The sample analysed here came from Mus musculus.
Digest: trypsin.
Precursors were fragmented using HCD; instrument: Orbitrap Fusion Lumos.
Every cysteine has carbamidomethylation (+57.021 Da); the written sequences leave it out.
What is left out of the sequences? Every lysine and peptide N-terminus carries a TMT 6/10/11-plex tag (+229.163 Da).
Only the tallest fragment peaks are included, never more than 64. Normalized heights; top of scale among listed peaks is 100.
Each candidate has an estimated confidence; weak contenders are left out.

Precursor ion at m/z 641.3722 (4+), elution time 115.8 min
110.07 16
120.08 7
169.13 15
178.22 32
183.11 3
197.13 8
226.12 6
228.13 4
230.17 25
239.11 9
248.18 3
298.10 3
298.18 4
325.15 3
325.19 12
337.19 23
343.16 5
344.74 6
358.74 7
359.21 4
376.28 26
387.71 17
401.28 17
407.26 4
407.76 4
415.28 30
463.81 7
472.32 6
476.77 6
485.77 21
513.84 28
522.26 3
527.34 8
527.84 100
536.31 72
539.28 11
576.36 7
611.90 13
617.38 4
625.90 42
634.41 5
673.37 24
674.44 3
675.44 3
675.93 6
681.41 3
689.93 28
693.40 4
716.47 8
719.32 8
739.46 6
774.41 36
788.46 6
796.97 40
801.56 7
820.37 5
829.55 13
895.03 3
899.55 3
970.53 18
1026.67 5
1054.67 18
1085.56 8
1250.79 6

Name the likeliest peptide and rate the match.
- EKLPQPVQVDPVTHCK - confident

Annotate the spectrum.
[(110.07, "Imm-H"), (169.13, "internal PV-CO"), (197.13, "internal PV"), (226.12, "internal PQ"), (228.13, "internal VQ"), (230.17, "tag ion"), (239.11, "internal TH"), (298.10, "internal HC"), (298.18, "internal PVT"), (325.19, "internal QPV"), (337.19, "y(3)++"), (343.16, "internal QVD"), (358.74, "b(2)++"), (359.21, "b(1)"), (376.28, "y(1)"), (387.71, "y(4)++"), (415.28, "b(3)++"), (463.81, "b(4)++"), (476.77, "y(6)-H2O++"), (485.77, "y(6)++"), (527.84, "b(5)++"), (536.31, "y(2)"), (539.28, "internal PVQVD"), (576.36, "b(6)++"), (617.38, "b(7)-NH3++"), (625.90, "b(7)++"), (673.37, "y(3)"), (681.41, "b(8)-NH3++"), (689.93, "b(8)++"), (716.47, "b(2)"), (739.46, "b(9)++"), (774.41, "y(4)"), (788.46, "b(10)-NH3++"), (796.97, "b(10)++"), (801.56, "a(3)"), (829.55, "b(3)"), (895.03, "b(12)++"), (970.53, "y(6)"), (1026.67, "a(5)"), (1054.67, "b(5)"), (1085.56, "y(7)"), (1250.79, "b(7)")]

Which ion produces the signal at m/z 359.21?
m/z 359.21: b(1), the first residue (E), charge 1+.

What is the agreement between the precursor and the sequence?
-0.4 ppm, based on a calculated m/z of 641.3725.

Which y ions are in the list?
y1, y2, y3, y4, y6 and y7.